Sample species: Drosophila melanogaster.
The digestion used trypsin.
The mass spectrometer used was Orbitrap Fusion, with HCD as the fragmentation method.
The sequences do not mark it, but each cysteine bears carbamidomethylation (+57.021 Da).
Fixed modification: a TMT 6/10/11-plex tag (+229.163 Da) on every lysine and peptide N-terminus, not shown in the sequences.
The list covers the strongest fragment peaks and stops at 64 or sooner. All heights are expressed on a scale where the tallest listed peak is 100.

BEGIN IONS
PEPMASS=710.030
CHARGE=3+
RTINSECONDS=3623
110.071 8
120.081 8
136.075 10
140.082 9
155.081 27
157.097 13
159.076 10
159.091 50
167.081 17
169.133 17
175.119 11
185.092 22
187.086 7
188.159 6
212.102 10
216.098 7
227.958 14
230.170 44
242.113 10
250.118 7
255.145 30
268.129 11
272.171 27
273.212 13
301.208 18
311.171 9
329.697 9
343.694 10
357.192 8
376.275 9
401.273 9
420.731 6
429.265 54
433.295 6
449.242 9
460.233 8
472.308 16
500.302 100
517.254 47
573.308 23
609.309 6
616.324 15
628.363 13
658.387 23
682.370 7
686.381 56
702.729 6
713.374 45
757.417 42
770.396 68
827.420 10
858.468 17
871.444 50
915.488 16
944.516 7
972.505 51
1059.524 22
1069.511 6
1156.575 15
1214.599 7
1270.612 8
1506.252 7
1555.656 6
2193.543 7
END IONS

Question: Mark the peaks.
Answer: 175.119 = y1; 272.171 = y2; 460.233 = y4; 517.254 = y5; 616.324 = y6; 713.374 = y7; 357.192 = y7++; 770.396 = y8; 871.444 = y9; 1059.524 = y11; 1270.612 = y14; 301.208 = b1; 429.265 = b2; 500.302 = b3; 686.381 = b4; 757.417 = b5; 858.468 = b6; 915.488 = b7; 972.505 = b8; 255.145 = y2-NH3; 273.212 = a1; 401.273 = a2; 472.308 = a3; 658.387 = a4; 944.516 = a8; 155.081 = GP internal; 157.097 = VG internal; 159.076 = TG internal; 167.081 = PS-H2O internal; 185.092 = PS internal; 212.102 = GGP internal; 216.098 = TGG internal; 242.113 = GPS internal; 311.171 = GPVG internal; 159.091 = immonium W; 230.170 = tag ion

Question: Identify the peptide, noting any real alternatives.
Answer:
1. AQAWATGGPSTTGPVGGMPR (confidence 0.99)

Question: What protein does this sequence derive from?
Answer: Heterogeneous nuclear ribonucleoprotein 27C (Hrb27C, P48809), residues 339 to 358; number of other genes with the same peptide: 1.

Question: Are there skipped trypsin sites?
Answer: Zero.

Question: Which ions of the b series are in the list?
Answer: b1, b2, b3, b4, b5, b6, b7 and b8.

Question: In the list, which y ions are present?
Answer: y1, y2, y4, y5, y6, y7, y8, y9, y11 and y14.